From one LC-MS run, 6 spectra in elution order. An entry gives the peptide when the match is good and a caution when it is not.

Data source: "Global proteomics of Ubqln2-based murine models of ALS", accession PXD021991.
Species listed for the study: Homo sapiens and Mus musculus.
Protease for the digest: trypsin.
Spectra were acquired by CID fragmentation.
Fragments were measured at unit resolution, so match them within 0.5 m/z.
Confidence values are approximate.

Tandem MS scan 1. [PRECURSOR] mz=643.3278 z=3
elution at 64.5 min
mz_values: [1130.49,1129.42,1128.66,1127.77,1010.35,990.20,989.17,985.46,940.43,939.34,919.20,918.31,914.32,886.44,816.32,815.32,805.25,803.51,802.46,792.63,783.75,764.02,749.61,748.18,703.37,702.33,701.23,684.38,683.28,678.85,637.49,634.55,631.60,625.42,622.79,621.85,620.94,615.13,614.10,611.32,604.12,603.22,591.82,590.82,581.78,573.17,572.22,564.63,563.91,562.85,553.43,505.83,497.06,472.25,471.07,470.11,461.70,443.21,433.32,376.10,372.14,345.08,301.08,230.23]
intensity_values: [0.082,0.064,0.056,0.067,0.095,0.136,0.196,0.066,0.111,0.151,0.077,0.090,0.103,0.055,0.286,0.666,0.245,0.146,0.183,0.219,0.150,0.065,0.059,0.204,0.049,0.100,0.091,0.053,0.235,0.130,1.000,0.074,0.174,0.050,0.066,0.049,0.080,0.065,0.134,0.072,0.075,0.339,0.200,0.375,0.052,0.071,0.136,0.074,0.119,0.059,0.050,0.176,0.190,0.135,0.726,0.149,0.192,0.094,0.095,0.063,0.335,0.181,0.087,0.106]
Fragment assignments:
  345.08 b1
  470.11 y8²⁺
  471.07 b3-H2O
  472.25 b3-H2O isotope
  505.83 y9²⁺
  563.91 b10²⁺
  572.22 y5
  581.78 y11-H2O²⁺
  590.82 y11²⁺
  614.10 b11²⁺
  637.49 p-H2O³⁺
  678.85 b12²⁺
  683.28 y6-H2O
  684.38 y6-H2O isotope
  701.23 y6
  748.18 b6
  792.63 y16²⁺
  802.46 y7
  805.25 b7
  918.31 b8
  939.34 y8
  940.43 y8 isotope
  1010.35 y9
Suggested sequence: (tmt)-N(deam)GSSGDGIAHTEGILNR
Probability correct: 98%

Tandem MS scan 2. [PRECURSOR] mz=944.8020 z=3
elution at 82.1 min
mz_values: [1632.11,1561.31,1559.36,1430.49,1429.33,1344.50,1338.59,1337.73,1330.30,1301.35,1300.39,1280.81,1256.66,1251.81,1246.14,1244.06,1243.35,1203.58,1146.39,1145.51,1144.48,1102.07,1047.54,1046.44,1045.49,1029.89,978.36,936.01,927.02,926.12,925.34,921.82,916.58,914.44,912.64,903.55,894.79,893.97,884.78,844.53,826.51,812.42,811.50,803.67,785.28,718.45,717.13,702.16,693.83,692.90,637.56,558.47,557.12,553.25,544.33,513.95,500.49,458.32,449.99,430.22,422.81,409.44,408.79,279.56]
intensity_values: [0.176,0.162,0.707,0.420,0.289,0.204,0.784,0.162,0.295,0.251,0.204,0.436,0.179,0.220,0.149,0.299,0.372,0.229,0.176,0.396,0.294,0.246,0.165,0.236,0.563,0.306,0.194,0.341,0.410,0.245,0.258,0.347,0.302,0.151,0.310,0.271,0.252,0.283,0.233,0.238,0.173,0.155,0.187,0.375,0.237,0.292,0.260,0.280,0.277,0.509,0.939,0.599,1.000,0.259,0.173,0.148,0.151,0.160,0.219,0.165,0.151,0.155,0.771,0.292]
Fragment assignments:
  279.56 b3²⁺ or y4²⁺
  408.79 y7²⁺
  553.25 y10²⁺
  557.12 y4
  558.47 b3
  637.56 y12²⁺
  702.16 y13²⁺
  785.28 b6-H2O
  844.53 y16²⁺
  893.97 y17²⁺
  916.58 b7
  1045.49 b8
  1046.44 b8 isotope
  1102.07 y21²⁺
  1144.48 b9
  1251.81 y24²⁺
  1280.81 b23²⁺
Suggested sequence: (tmt)-VQTASSIEVGVEEPASSDSGDERPR via the M+1 peak
Probability correct: 99%

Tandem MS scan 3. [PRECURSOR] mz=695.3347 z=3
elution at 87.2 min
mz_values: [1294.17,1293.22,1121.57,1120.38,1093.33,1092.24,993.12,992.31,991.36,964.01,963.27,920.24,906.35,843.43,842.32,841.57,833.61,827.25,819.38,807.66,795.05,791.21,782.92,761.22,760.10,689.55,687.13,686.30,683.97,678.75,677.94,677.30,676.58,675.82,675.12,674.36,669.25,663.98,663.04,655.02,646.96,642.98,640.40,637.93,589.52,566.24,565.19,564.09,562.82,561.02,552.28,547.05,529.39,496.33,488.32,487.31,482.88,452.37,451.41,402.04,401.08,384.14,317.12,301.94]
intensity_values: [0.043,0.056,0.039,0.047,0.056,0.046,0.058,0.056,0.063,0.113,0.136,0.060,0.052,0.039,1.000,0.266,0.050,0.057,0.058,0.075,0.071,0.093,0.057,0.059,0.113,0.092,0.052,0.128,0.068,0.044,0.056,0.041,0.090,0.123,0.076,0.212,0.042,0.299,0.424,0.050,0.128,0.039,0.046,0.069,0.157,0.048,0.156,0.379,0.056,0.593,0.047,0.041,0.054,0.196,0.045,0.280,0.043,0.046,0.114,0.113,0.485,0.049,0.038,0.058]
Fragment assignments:
  317.12 b1
  401.08 y3
  402.04 y3 isotope
  496.33 b7²⁺
  561.02 b8²⁺ or b3
  564.09 y4
  565.19 y4 isotope
  589.52 b9²⁺
  646.96 b10²⁺
  760.10 b12²⁺
  791.21 y6
  819.38 b5
  842.32 b13²⁺
  906.35 y7
  920.24 b6
  963.27 y8
  991.36 b7
  1092.24 y9
  1120.38 b8
  1121.57 b8 isotope
Suggested sequence: (tmt)-SPFEETAEGDVQYPER via the M+1 peak
Probability correct: 99%

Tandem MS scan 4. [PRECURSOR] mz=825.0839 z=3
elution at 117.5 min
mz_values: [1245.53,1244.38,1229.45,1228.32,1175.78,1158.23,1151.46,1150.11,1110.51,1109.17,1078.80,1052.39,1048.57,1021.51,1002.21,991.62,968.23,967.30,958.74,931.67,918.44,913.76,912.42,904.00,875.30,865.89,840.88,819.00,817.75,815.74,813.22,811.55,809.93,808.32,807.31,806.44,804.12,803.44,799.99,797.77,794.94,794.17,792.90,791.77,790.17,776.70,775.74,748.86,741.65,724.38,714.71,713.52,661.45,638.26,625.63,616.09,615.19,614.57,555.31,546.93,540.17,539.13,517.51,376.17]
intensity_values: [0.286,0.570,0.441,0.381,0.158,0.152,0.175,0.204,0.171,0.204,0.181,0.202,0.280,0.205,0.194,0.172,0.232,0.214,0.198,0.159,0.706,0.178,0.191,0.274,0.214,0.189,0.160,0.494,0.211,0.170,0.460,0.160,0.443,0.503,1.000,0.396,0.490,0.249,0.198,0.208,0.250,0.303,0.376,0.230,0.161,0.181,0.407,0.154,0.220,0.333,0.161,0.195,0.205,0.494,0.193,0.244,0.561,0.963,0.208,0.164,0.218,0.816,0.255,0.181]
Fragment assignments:
  376.17 y1
  539.13 y2
  540.17 y2 isotope
  555.31 b8²⁺
  625.63 y8²⁺
  638.26 y3
  661.45 b10²⁺
  804.12 y11²⁺
  819.00 p-H2O³⁺
  967.30 b15²⁺
  1078.80 y16²⁺
  1151.46 y7
Suggested sequence: (tmt)-SPSSYDNEIVMMNHVYK(tmt) via the M+1 peak
Probability correct: 98%

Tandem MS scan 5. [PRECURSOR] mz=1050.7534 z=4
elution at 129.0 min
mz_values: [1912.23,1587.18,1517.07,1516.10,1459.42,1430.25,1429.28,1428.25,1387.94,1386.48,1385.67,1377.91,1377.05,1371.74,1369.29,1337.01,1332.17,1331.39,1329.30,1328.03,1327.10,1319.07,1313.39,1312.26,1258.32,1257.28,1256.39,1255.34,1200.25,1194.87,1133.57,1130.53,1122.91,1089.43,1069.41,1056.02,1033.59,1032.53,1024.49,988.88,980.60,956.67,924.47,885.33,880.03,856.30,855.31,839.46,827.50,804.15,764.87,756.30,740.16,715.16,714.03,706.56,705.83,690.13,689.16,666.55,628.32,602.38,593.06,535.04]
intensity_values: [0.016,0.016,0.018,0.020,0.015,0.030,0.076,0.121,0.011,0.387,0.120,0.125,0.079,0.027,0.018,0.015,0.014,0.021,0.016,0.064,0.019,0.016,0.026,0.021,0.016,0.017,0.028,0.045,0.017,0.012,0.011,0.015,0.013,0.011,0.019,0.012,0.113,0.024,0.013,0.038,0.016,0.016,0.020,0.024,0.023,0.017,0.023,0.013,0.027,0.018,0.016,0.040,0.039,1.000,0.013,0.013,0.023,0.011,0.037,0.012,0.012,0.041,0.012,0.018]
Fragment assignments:
  602.38 y3
  689.16 y4
  690.13 y4 isotope
  715.16 y11²⁺
  756.30 b5
  1255.34 b11
  1256.39 b11 isotope
  1312.26 b12
  1313.39 y10-H2O
  1331.39 y10
  1377.05 b26-H2O²⁺
  1377.91 b26-NH3²⁺
  1386.48 b26²⁺
  1428.25 y11
  1429.28 y11 isotope
Suggested sequence: (tmt)-IVEGQGQGADAGPSADEVNNNTC(cam)SAVPPEGLMDSPEK(tmt) via the M+1 peak
Probability correct: 55%
Could also be: (tmt)-IVEGQGQGADAGPSADEVN(deam)NNTC(cam)SAVPPEGLMDSPEK(tmt) - 10%; (tmt)-IVEGQGQGADAGPSADEVNNN(deam)TC(cam)SAVPPEGLMDSPEK(tmt) - 10%; (tmt)-IVEGQGQGADAGPSADEVNN(deam)NTC(cam)SAVPPEGLMDSPEK(tmt) - 10%; none of these - 15%
A deamidated peptide is hard to tell from a heavier isotope of the unmodified one.

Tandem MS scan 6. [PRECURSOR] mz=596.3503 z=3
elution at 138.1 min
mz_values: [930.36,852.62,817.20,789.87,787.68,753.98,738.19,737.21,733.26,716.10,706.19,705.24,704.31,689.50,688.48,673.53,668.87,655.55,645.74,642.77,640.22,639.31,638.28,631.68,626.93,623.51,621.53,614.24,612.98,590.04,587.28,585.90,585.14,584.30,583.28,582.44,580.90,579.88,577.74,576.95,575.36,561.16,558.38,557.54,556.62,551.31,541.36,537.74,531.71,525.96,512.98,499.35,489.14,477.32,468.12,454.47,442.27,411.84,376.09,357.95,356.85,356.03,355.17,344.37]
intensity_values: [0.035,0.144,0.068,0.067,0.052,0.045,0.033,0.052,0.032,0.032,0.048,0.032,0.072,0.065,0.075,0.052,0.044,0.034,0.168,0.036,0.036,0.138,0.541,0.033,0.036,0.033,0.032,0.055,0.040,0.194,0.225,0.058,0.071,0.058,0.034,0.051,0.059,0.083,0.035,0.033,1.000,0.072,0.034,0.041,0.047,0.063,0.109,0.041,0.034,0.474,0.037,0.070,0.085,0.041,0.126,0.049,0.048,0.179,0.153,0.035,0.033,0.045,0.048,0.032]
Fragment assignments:
  411.84 b6²⁺
  442.27 y4
  468.12 b7²⁺
  525.96 b8²⁺
  541.36 y5
  575.36 b9²⁺
  638.28 y6
  639.31 y6 isotope
  852.62 y8
Suggested sequence: (tmt)-GHAVN(deam)LLDVPVPVAR
Probability correct: 90%